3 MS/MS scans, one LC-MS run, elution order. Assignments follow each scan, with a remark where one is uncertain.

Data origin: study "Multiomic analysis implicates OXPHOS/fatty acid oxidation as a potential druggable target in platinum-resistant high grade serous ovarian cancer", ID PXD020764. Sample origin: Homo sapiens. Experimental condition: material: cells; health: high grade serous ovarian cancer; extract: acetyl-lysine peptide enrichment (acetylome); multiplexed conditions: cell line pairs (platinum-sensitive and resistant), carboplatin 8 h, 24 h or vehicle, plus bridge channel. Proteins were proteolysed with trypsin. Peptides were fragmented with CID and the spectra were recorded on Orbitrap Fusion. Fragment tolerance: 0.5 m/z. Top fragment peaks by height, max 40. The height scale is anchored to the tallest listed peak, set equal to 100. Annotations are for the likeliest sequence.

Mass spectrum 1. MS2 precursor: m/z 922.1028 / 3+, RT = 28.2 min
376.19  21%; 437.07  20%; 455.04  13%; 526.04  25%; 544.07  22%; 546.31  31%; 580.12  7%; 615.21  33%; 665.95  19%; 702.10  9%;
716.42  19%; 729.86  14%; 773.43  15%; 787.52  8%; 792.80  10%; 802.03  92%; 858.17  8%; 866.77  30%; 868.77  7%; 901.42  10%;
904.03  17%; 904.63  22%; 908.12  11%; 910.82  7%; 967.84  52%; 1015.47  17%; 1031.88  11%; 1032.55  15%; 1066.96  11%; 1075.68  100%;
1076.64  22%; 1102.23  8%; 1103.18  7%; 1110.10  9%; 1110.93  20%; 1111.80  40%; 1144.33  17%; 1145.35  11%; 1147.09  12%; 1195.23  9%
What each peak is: no assignments
ID: no peptide assigned

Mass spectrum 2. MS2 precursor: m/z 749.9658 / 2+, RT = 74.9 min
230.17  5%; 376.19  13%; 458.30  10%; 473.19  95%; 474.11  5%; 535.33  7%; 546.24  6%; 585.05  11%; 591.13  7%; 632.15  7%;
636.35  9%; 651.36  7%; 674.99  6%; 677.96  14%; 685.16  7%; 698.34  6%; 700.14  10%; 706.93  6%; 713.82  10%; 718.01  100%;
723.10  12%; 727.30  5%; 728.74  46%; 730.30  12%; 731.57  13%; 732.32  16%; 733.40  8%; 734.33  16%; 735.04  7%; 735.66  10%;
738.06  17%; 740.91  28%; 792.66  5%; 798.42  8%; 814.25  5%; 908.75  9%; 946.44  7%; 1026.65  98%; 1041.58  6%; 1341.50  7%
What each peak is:
| m/z | ion |
|---|---|
| 1026.65 | b7 |
| 473.19 | y2 |
| 740.91 | precursor-H2O++ |
| 376.19 | y1 |
| 458.30 | b2 |
| 798.42 | b5 |
| 685.16 | b4 |
| 1041.58 | y7 |
| 474.11 | y2 isotope |
ID: (+229.16)-LDGK(+42.01)LIDPK(+229.16) [60%]

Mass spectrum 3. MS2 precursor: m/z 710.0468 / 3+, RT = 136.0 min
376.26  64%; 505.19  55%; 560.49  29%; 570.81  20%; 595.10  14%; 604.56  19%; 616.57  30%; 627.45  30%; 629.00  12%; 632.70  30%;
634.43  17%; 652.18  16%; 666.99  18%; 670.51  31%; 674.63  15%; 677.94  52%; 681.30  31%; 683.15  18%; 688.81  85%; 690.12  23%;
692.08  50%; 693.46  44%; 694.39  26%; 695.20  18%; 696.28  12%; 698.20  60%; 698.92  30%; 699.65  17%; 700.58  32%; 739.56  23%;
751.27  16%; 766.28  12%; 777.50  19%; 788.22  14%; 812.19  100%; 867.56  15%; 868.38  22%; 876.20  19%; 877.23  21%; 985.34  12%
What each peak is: no assignments
ID: unassigned